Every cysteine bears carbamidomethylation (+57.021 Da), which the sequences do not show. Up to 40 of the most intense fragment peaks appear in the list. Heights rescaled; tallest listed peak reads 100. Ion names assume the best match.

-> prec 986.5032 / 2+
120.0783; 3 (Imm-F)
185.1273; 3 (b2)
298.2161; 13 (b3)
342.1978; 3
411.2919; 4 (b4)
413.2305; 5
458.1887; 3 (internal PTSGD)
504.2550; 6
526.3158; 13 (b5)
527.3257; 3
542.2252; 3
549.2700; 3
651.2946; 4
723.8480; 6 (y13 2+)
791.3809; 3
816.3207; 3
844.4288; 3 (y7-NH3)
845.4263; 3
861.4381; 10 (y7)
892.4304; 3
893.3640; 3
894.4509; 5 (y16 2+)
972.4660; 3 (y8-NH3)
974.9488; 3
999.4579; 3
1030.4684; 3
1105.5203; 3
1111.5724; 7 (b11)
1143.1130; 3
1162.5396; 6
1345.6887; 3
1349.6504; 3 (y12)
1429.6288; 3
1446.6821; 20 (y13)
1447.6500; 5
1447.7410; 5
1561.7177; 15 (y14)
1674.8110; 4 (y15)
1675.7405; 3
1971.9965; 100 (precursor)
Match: LAIIDPTSGDQPLFNQDK
How sure: 85%
Chemical formula: C87H138N22O30 | Mass error: -1.6 ppm | Intensity explained: 73% | Stretches of unproven order: L1-A2, T7-Q11, P12-K18

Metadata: Sample conditions: organism: Physcomitrella patens. Proteins were digested with trypsin. The experiment used TripleTOF 5600 as its mass spectrometer.